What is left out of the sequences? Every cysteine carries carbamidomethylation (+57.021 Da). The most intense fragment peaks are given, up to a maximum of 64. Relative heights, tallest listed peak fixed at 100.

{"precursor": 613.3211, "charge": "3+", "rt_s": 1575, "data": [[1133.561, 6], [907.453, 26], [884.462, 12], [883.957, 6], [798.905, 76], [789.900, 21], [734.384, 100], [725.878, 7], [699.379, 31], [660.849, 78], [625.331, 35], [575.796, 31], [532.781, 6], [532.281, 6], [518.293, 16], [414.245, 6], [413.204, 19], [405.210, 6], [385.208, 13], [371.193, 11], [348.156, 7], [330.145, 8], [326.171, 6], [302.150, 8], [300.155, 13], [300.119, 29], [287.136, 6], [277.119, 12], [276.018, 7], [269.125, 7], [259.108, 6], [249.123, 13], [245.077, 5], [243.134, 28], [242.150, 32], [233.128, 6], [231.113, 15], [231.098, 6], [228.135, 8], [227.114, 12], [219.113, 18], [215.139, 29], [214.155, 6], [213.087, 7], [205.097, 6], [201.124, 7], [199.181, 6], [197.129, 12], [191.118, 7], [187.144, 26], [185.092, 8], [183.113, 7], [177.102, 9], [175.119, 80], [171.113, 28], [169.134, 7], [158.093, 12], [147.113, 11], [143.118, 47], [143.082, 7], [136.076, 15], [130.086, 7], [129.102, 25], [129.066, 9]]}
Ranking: {"AGIEFAVSRPYELTER": "very strong"}
PTMs: none
Elemental formula: C82H128N22O26
Error: +2.4 ppm
Explained intensity: 76%
Cleavages seen: 12 of 15
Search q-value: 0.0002
Taxon: Vibrio anguillarum
Measured neutral mass: 1836.941 Da
Order taken from the database: P10-E12, T14-E15
Labelled peaks: 129.066: b2, 136.076: imm Y, 143.118: GI-CO internal, 158.093: y1-NH3, 171.113: GI internal, 175.119: y1, 187.144: LT-CO internal, 191.118: FA-CO internal, 197.129: LT-H2O internal, 213.087: TE-H2O internal, 214.155: a3, 215.139: LT internal, 219.113: FA internal, 231.098: TE internal, 242.150: b3, 243.134: IE internal, 249.123: EF-CO internal, 259.108: EF-H2O internal, 277.119: EF internal, 287.136: y2-NH3, 300.155: GIE internal, 330.145: EFA-H2O internal, 348.156: EFA internal, 371.193: b4, 405.210: y3, 414.245: AVSR internal, 518.293: y4, 532.281: y8++, 532.781: y8++ 13C, 575.796: y9++, 625.331: y10++, 660.849: y11++, 734.384: y12++, 789.900: y13-H2O++, 798.905: y13++, 883.957: y15++, 884.462: y15++ 13C, 907.453: y7, 1133.561: y9-NH3

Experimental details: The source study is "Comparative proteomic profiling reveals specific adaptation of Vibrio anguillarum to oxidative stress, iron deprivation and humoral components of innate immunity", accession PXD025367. The sample originates from Vibrio anguillarum. The digesting enzyme was trypsin. These are HCD spectra acquired on Q Exactive.